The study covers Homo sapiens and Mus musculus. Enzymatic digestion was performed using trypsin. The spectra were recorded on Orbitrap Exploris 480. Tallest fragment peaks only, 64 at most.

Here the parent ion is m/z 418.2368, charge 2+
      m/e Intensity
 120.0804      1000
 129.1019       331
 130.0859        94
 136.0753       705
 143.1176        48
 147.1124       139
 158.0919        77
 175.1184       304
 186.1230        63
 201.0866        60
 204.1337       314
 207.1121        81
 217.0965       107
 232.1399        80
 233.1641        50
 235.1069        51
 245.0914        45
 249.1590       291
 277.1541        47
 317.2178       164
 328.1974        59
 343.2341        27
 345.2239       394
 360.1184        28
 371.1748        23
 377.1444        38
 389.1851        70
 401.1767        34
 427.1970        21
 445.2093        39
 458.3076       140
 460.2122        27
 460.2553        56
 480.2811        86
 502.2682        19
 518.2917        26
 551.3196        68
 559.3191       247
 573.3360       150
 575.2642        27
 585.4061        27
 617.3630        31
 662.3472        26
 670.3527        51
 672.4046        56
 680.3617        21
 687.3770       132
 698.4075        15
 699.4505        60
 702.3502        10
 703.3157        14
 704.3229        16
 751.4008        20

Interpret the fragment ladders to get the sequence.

Given a precursor m/z of 418.2368 and a charge of 2+, the neutral mass equals 834.459 Da.

The y ions, taken from the C-terminus, build up from water plus a proton (19.018):
y1 175.1184: +156.1006 = R
y3 345.2239: +170.1055 = a gap consistent with A + V, or G + L/I
y4 460.2553: +115.0314 = D
y5 559.3191: +99.0638 = V
y6 672.4046: +113.0855 = L/I
How far from the last y ion to MH+? 163.06 = Y

Sequence with mass gaps: YLVD<170.1055>R. Each L may be isoleucine.

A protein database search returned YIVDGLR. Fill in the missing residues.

- GL: calculated 170.106, observed 170.1055
Calculated mass 834.460 Da; observed 834.459 Da.

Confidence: near certain, 98%
Marked peaks: [(175.1184, "y(1)"), (345.2239, "y(3)"), (460.2553, "y(4)"), (559.3191, "y(5)"), (672.4046, "y(6)"), (277.1541, "b(2)"), (158.0919, "y(1)-NH3"), (328.1974, "y(3)-NH3"), (249.1590, "a(2)"), (136.0753, "Y immonium")]